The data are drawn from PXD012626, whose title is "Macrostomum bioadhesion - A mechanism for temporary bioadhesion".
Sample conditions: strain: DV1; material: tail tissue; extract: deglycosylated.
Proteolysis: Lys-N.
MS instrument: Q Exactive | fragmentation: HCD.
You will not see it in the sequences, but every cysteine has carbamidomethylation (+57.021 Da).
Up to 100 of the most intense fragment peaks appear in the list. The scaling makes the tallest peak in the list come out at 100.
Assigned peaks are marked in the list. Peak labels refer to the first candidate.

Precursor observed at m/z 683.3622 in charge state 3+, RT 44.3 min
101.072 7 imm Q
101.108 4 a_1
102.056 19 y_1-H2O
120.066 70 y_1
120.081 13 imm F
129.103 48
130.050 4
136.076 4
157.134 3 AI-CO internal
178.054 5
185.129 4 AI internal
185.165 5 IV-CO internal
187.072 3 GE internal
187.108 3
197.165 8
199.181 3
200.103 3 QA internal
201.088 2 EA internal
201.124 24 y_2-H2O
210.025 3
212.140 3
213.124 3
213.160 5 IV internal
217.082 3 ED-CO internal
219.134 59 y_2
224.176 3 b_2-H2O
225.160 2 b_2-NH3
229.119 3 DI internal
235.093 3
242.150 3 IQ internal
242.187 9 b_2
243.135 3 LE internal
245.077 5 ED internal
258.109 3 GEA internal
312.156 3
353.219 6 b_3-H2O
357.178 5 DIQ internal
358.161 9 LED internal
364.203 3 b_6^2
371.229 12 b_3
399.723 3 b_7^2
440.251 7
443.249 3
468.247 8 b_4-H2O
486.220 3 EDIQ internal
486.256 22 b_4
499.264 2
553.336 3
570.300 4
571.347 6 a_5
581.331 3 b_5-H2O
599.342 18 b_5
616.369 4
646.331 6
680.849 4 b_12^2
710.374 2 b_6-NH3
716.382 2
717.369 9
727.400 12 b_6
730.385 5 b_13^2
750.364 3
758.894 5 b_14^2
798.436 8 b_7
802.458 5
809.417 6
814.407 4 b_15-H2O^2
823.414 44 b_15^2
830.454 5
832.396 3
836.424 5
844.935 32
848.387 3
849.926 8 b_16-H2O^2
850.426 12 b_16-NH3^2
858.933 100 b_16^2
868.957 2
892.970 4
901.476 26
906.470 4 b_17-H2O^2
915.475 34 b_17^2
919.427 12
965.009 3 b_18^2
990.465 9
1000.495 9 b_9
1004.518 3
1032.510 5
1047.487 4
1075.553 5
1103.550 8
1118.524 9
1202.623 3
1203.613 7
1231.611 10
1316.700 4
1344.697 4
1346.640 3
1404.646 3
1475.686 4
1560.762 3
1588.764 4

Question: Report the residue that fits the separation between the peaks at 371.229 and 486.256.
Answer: The residue mass of aspartate (D) is 115.027, which matches the gap of 115.027.

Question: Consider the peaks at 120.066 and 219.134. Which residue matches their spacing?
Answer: Gap 99.068: valine (V), residue mass 99.068.

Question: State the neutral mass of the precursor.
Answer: Take the m/z, subtract 1.00728, multiply what remains by 3, and you get 2047.065 Da.

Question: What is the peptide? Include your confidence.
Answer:
1) KLEDIQASDFGRVGEAIVT, probability 99%

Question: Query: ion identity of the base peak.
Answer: For m/z 858.933, the assignment is b_16^2: the first 16 residues (KLEDIQASDFGRVGEA), charge 2+.

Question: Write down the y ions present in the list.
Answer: y1 and y2.

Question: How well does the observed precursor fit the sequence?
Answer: Calculation gives m/z 683.3601, hence an error of +3.0 ppm.

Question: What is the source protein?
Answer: Heat shock protein 60 (A0A1I8JF38), residues 336 to 354; the same sequence is also encoded elsewhere (other genes: 3).